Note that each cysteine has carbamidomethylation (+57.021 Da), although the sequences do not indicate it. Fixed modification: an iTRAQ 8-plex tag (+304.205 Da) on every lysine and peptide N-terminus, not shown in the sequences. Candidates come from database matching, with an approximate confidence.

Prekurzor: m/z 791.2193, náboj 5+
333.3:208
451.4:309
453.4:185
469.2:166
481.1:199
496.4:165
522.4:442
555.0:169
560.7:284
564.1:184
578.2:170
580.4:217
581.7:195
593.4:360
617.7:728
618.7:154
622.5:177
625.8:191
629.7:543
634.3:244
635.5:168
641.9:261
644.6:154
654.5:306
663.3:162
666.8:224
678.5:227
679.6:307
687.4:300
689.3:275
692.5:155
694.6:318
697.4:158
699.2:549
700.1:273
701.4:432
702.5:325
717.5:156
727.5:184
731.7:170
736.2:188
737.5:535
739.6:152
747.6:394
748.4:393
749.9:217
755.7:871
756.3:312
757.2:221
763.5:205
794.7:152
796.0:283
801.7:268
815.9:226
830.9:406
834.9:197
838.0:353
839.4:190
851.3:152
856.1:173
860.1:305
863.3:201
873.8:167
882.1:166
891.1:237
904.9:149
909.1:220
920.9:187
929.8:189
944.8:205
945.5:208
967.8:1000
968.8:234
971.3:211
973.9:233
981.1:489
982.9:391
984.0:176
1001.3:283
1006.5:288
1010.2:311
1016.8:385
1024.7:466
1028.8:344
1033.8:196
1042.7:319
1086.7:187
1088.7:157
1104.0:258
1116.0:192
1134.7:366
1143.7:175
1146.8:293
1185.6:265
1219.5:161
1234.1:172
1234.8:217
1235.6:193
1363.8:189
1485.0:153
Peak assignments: 755.7 [y9++]; 1010.2 [b18++]; 451.4 [y1]; 679.6 [y3]; 580.4 [y2]; 839.4 [b15++]; 1088.7 [y15++]
ID: AAM(ox)AAAQSGTPGPVFVELPLDVLYPYFM(ox)VEK
Reliability: good
Formula: C169[13C]14H283N39[15N]2O51S2
Explained intensity: 9%
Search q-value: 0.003
Neutral mass: 3951.060 Da

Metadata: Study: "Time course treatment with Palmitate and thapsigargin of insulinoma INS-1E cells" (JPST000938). The specimen is from Rattus rattus. Conditions of this sample: material: INS-1E insulinoma cells; strain: INS-1E. The peptides come from proteins digested with trypsin. The spectra come from LTQ Orbitrap Velos, and fragmentation was by CID. MS2 resolution: low (0.5 m/z tolerance).